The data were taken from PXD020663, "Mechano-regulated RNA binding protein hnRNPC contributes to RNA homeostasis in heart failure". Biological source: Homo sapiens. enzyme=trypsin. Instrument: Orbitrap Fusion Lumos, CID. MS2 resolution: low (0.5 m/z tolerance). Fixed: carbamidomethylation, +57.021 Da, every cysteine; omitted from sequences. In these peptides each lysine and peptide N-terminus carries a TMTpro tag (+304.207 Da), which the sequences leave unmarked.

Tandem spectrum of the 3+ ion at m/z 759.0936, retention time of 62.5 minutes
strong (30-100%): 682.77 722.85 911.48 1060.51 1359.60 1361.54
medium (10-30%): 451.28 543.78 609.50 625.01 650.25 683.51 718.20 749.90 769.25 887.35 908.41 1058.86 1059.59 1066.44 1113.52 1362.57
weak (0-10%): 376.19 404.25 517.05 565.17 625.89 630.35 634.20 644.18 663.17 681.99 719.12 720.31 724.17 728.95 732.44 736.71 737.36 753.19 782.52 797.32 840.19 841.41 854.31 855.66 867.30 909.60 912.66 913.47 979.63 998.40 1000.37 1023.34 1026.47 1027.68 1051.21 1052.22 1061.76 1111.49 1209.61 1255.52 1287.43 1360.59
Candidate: KWYYN(deam)AAGFNK
Confidence: 0.98
Monoisotopic mass: 2274.2619 Da; Precursor error: -1.3 ppm; Bonds covered: 8 of 10; Taxon: Homo sapiens; Measured neutral mass: 2274.259 Da; Order taken from the database: W2-Y3, F9-N10
Explained peaks: [(451.28, "y1"), (543.78, "b3²⁺"), (682.77, "b5²⁺"), (718.20, "b6²⁺"), (737.36, "b1"), (769.25, "y4"), (782.52, "b8²⁺"), (911.48, "y6"), (912.66, "y6 iso1"), (1026.47, "y7")]